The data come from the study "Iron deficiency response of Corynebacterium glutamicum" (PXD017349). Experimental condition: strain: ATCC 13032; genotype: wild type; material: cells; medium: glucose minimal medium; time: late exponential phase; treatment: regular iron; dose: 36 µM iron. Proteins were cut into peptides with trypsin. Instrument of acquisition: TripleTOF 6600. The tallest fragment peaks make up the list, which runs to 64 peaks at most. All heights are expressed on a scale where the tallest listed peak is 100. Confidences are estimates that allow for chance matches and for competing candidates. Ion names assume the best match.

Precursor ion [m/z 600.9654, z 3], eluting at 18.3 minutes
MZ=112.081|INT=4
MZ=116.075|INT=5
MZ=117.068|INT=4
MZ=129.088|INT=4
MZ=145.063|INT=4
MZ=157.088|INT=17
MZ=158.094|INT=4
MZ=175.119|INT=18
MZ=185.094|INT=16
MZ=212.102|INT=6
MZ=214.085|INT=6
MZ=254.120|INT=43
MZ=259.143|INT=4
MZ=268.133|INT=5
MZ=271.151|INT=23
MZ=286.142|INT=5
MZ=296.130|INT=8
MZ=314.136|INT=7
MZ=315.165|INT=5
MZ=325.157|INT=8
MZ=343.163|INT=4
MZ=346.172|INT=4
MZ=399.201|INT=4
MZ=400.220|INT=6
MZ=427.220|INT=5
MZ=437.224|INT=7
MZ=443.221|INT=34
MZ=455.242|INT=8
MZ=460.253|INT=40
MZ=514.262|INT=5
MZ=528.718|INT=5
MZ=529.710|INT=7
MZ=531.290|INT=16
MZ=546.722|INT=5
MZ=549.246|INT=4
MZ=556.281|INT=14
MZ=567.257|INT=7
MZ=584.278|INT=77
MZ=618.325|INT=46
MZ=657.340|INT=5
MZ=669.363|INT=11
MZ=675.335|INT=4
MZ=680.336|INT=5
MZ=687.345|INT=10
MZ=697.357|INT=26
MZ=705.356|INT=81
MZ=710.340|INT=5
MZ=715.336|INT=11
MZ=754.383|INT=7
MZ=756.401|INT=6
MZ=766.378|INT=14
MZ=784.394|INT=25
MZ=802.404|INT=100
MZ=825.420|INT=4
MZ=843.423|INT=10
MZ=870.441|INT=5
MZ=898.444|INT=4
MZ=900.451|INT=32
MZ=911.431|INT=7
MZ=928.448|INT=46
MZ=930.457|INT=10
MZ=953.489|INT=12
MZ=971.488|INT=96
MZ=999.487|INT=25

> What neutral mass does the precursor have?
Neutral mass: 1799.874 Da; formula: (m/z − 1.00728) × 3.

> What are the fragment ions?
y1 +R: 175.119
y4 +PST: 460.253
y5 +A: 531.290
y6 +S: 618.325
y7 +S: 705.356
y8 +P: 802.404
y9(2+) +A: 437.224
y10 +G: 930.457
b2 +NR: 271.151
b4 +PS: 455.242
b5 +E: 584.278
b6 +L: 697.357
b7 +S: 784.394
b9 +SG: 928.448
b10 +A: 999.487
y1-17: 158.094
y2-17: 259.143
y3-17: 346.172
y4-17: 443.221
y5-17: 514.262
y7-18: 687.345
b2-17: 254.120
b5-17: 567.257
b6-17: 680.336
b7-18: 766.378
b8-18(2+): 427.220
b9-17: 911.431
a5: 556.281
a6: 669.363
a7: 756.401
a9: 900.451
a10: 971.488
PS internal: 185.094
PST internal: 286.142
PSE internal: 314.136
APSS internal: 343.163

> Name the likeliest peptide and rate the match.
  NRPSELSSGAPSSAPSTR, probability 99%

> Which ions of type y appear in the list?
y1, y4, y5, y6, y7, y8, y9 and y10.

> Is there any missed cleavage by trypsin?
No missed cleavages.

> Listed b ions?
b2, b4, b5, b6, b7, b9 and b10.